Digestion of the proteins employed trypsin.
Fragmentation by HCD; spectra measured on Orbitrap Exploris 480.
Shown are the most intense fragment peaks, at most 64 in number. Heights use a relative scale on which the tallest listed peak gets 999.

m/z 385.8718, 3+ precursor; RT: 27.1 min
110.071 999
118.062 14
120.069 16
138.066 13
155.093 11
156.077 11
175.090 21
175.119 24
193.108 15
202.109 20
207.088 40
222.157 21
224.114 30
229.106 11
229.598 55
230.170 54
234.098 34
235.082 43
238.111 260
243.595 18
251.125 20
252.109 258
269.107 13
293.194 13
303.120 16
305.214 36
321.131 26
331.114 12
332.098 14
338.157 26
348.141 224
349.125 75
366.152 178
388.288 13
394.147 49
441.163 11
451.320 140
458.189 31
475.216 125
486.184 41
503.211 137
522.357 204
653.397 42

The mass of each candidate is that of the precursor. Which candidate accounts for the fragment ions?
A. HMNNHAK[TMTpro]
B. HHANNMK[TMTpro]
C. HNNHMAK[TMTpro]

C, sequence HNNHMAK[TMTpro]. Tally of matched b and y ions: 3 for A, 2 for B and 6 for C.

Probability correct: 98%
Fragment annotation:
110.071 → imm(H)
224.114 → a2
234.098 → b2-H2O
235.082 → b2-NH3
243.595 → b4-NH3 2+
252.109 → b2
269.107 → int HM
305.214 → cleaved tag
338.157 → a3
348.141 → b3-H2O
349.125 → b3-NH3
366.152 → b3
451.320 → y1
475.216 → a4
486.184 → b4-NH3
503.211 → b4
522.357 → y2
653.397 → y3